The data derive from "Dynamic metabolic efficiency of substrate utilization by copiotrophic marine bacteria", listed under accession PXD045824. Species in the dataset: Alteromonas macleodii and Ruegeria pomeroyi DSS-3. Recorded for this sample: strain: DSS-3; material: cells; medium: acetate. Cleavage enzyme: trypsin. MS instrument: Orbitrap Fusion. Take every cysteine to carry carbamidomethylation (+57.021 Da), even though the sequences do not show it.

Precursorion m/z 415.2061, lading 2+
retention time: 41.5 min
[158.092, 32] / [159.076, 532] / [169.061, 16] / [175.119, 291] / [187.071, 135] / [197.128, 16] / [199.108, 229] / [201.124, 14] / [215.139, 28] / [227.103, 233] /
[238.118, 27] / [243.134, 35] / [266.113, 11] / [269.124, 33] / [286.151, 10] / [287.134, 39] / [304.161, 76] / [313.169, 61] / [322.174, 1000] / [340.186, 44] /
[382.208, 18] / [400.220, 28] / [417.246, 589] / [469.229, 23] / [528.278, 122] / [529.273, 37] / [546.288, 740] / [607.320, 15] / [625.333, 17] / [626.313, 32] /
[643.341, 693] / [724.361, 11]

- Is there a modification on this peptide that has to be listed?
  No modification to report.

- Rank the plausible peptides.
  DAPELER - 99%

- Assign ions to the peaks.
  158.092 [y1-NH3], 159.076 [a2], 169.061 [b2-H2O], 175.119 [y1], 187.071 [b2], 199.108 [PE-CO internal], 215.139 [EL-CO internal], 227.103 [PE internal], 243.134 [EL internal], 266.113 [b3-H2O], 286.151 [y2-H2O], 287.134 [y2-NH3], 304.161 [y2], 313.169 [y5-H2O++], 322.174 [y5++], 340.186 [PEL internal], 400.220 [y3-NH3], 417.246 [y3], 469.229 [PELE internal], 528.278 [y4-H2O], 546.288 [y4], 625.333 [y5-H2O], 626.313 [y5-NH3], 643.341 [y5]

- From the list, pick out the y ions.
  y1, y2, y3, y4 and y5.

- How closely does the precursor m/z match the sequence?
  The deviation from the calculated m/z of 415.2061 is -0.1 ppm.

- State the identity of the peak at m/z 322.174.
  The peak at m/z 322.174 is the ion y5++, which here means the last 5 residues (PELER), charge 2+.